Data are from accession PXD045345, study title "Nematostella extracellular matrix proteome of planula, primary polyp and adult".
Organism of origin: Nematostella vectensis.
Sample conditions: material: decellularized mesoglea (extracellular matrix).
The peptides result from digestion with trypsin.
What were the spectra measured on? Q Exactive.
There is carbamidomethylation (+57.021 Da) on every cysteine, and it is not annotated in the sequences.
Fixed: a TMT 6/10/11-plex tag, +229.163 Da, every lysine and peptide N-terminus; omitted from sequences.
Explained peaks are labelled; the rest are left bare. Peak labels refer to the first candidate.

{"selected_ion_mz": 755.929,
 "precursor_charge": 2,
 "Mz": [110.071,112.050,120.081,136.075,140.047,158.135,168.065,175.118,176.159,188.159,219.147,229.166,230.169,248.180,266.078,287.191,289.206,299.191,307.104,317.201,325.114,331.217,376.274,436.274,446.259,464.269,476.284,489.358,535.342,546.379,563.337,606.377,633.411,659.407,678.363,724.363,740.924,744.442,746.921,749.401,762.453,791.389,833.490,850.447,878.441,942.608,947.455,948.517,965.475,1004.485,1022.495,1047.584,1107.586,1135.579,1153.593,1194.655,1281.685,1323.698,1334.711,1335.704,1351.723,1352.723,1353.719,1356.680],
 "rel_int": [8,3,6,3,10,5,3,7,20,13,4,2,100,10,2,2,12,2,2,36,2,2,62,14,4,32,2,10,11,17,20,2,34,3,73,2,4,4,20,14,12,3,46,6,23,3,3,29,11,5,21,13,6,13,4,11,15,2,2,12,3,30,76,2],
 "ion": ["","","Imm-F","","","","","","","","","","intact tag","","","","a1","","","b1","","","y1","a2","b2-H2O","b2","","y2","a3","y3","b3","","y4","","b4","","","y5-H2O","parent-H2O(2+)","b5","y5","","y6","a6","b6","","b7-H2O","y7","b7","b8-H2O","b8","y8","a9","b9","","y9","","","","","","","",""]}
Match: SFVDAESGIK - high
Chemical formula: C62[13C]8H113N13[15N]2O21
Protein: Fibronectin type-III domain-containing protein (NEMVEDRAFT_v1g242265, A7S1W3)
Organism: Nematostella vectensis
Measured neutral mass: 1509.843 Da
Residues whose order the peaks leave open: none